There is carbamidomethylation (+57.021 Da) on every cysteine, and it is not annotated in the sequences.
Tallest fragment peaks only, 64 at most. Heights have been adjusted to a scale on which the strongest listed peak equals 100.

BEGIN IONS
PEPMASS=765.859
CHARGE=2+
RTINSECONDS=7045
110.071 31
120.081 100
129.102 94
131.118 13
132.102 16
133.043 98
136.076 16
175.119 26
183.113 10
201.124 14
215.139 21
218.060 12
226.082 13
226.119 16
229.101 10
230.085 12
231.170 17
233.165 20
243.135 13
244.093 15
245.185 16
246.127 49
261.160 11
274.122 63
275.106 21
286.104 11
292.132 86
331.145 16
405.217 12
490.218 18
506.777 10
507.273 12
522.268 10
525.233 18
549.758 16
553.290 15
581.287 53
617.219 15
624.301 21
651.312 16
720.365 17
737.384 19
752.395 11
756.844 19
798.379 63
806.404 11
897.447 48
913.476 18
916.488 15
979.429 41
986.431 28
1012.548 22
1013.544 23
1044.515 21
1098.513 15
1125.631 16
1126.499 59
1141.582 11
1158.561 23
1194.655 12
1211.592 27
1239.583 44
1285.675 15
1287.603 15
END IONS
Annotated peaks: 132.102 y1, 292.132 y2, 405.217 y3, 218.060 b2, 331.145 b3, 581.287 b5, 979.429 b9, 490.218 b9 2+, 1126.499 b10, 1239.583 b11, 274.122 y2-H2O, 133.043 a1, 553.290 a5, 1211.592 a11, 110.071 Imm-H, 120.081 Imm-F
Match: CGILHPGEDFLCL
P(correct): 0.50
Not ruled out: CGIIHPGEDFLCL - 0.50
Measured neutral mass: 1529.703 Da

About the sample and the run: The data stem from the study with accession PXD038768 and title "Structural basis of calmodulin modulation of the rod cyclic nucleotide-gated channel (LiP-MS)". organism=Bos taurus. Sample details: material: rod outer segment membranes. Enzymatic digestion was performed using trypsin. Instrument and fragmentation method: Orbitrap Exploris 480, HCD.